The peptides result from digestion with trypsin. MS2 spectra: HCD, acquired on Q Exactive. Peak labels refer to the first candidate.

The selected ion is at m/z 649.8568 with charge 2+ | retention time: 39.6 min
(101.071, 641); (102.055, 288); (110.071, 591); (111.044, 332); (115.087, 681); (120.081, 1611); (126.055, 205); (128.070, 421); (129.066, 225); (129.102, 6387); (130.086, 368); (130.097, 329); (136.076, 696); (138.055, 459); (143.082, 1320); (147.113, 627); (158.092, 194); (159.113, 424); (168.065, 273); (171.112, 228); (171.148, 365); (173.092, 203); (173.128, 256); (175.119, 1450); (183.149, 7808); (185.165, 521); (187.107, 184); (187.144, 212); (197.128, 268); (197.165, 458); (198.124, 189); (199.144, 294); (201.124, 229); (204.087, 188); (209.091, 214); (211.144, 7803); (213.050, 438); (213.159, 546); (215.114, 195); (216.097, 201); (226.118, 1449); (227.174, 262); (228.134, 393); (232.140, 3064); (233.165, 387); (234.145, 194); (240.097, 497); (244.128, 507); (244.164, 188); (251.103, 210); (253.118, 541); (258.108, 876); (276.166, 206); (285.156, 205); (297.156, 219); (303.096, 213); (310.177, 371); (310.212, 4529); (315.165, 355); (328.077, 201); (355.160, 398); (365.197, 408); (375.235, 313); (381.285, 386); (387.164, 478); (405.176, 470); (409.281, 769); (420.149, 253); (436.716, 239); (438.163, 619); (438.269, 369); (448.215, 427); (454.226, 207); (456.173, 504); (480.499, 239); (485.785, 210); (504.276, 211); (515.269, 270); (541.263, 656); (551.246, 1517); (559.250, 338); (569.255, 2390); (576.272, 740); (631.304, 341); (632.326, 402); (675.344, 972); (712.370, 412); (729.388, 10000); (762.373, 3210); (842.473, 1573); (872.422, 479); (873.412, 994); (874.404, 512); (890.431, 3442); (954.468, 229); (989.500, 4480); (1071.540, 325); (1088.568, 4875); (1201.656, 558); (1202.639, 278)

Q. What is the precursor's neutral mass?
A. Subtract 1.00728 from the m/z and multiply the result by 2: 1297.699 Da.

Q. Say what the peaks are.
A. y1+ (175.12), y2+ (232.14), y4+ (448.22), y5+ (576.27), y6+ (675.34), y7+ (762.37), y8+ (890.43), y9+ (989.50), y10+ (1088.57), y11+ (1201.66), b2+ (211.14), b3+ (310.21), b4+ (409.28), y1-NH3+ (158.09), y2-NH3+ (215.11), y5-NH3+ (559.25), y8-H2O+ (872.42), y8-NH3+ (873.41), y8-H2O++ (436.72), y10-NH3+ (1071.54), a2+ (183.15), a4+ (381.29), int(SV-CO) (159.11), int(VV-CO) (171.15), int(IV-CO) (185.17), int(SV) (187.11), int(VV) (199.14), int(IV) (213.16), int(QS) (216.10), int(VQ) (228.13), int(VQS-H2O) (297.16), int(VQS) (315.17), Q immonium (101.07)

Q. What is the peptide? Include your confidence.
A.
#1 PIVVQSVQTDGR, 0.99

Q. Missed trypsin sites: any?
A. It has none.

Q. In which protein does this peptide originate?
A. Large ribosomal subunit protein mL37 (CG6547-RA, B3DNM7), residues 334 to 345; the same sequence is also encoded elsewhere (other genes: 1).